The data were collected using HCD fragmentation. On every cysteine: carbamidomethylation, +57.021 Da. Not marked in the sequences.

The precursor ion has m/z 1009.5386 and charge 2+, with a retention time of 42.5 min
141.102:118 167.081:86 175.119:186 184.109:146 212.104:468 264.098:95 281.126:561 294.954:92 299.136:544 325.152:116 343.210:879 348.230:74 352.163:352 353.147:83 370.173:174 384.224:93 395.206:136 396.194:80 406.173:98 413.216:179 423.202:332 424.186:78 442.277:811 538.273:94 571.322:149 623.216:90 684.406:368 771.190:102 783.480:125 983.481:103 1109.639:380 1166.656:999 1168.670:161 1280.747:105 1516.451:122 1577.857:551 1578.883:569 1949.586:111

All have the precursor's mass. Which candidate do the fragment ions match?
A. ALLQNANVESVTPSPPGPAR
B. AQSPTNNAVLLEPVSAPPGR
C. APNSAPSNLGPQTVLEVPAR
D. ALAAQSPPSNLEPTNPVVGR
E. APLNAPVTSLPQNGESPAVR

Option C.

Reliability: high
Assignments:
141.102	a(2)
175.119	y(1)
184.109	PN-CO internal
212.104	PN internal
281.126	PNS-H2O internal
299.136	PNS internal
343.210	y(3)
352.163	b(4)-H2O
353.147	b(4)-NH3
370.173	b(4)
423.202	b(5)-H2O
424.186	b(5)-NH3
442.277	y(4)
571.322	y(5)
684.406	y(6)
783.480	y(7)
1109.639	y(10)
1166.656	y(11)
1577.857	y(15)